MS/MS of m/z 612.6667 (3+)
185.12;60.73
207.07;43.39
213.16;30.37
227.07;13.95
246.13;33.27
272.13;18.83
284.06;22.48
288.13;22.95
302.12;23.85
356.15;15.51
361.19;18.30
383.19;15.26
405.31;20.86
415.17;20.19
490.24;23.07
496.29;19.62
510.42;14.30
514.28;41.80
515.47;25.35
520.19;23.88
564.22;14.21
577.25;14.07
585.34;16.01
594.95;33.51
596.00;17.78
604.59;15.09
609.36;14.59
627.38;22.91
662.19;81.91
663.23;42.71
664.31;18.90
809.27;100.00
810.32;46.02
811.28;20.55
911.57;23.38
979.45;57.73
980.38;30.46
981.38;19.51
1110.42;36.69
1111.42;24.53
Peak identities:
mz,ion
246.13,y2 +VK
361.19,y3 +D
490.24,y4 +E
662.19,y6 +GD
809.27,y7 +F
405.31,y7^2
979.45,y9 +GI
1110.42,y10 +M
213.16,b2 +LV
627.38,b6
383.19,b4-18
496.29,b5-18
609.36,b6-18
185.12,a2
272.13,a3
514.28,b5 or b10^2
663.23,y6 M+1
810.32,y7 M+1
980.38,y9 M+1
1111.42,y10 M+1
Interpretation: LVSTLLVMGIFGDEDVK
Estimated confidence: 99%
Monoisotopic mass: 1834.9750 Da
Mass error: +1.8 ppm
Cleavages seen: 9 of 16
Protein: Ryanodine receptor 1 (RYR1, P21817)
Protein positions: 1844-1860
Organism: Homo sapiens
Precursor neutral mass: 1834.978 Da

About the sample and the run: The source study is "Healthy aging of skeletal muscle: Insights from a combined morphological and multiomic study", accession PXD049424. Sample: Homo sapiens. The digestion used trypsin. Acquisition details: instrument Orbitrap Fusion Lumos, fragmentation HCD. MS2 resolution: low (0.5 m/z tolerance).